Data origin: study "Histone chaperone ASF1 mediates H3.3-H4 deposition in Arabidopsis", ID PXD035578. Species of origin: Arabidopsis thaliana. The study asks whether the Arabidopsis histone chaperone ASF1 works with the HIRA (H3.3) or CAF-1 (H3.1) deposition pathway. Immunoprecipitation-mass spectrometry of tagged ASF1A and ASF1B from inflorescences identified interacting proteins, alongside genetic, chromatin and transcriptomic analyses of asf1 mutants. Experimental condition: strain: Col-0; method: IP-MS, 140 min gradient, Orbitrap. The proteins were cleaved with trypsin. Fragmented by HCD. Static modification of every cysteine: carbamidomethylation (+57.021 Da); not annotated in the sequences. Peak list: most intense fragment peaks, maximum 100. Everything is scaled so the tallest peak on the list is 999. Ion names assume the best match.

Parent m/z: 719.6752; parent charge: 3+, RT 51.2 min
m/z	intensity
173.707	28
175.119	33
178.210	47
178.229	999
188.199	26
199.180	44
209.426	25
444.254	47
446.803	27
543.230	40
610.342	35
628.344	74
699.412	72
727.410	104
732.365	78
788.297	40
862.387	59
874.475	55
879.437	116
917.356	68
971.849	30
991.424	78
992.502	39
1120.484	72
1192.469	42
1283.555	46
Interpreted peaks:
| m/z | ion |
|---|---|
| 862.39 | y7 |
| 991.42 | y8 |
| 1120.48 | y9 |
| 1283.56 | y10 |
| 444.25 | b4 |
| 628.34 | b6 |
| 727.41 | b7 |
| 874.48 | b8 |
| 610.34 | b6-H2O |
| 699.41 | a7 |
Ranked matches: {"RTSVPSVFYEEDEDEARK": "90%"}
Modified residues: none | Chemical formula: C92H141N25O35 | Calculated mass: 2156.0022 Da | Error: +0.7 ppm | Matched intensity: 28% | Bonds covered: 7 of 17